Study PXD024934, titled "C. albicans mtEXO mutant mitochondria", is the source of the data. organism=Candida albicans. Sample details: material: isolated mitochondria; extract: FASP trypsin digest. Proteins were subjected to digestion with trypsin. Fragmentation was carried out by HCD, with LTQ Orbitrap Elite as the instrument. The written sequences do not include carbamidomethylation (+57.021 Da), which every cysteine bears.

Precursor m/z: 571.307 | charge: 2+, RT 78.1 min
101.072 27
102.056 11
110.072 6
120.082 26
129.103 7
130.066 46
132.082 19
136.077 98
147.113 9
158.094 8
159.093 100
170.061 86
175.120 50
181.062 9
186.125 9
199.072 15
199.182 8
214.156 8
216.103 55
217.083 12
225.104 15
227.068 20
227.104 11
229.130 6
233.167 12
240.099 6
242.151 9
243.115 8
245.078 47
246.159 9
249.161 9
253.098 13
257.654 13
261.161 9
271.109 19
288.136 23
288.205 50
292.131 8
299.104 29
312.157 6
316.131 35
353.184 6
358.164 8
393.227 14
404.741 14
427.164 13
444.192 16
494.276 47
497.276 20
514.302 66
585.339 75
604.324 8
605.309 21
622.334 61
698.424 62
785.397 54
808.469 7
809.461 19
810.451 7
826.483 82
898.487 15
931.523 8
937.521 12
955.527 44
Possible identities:
1) WEQLAPELR 99%
Modifications: none
Chemical formula: C52H80N14O15
Theoretical neutral mass: 1140.5928 Da
Backbone bonds with an ion: 7 of 8
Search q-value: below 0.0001
Organism: Candida albicans
Precursor neutral mass: 1140.599 Da
Assigned peaks:
- 101.07: imm(Q)
- 102.06: imm(E)
- 158.09: y(1)-NH3
- 159.09: imm(W)
- 175.12: y(1)
- 214.16: internal QL-CO
- 227.10: internal PE
- 242.15: internal QL
- 257.65: y(4)²⁺
- 288.14: a(2)
- 288.21: y(2)
- 316.13: b(2)
- 404.74: y(7)-H2O²⁺
- 427.16: b(3)-NH3
- 444.19: b(3)
- 497.28: y(4)-NH3
- 514.30: y(4)
- 585.34: y(5)
- 698.42: y(6)
- 808.47: y(7)-H2O
- 809.46: y(7)-NH3
- 826.48: y(7)
- 937.52: y(8)-H2O
- 955.53: y(8)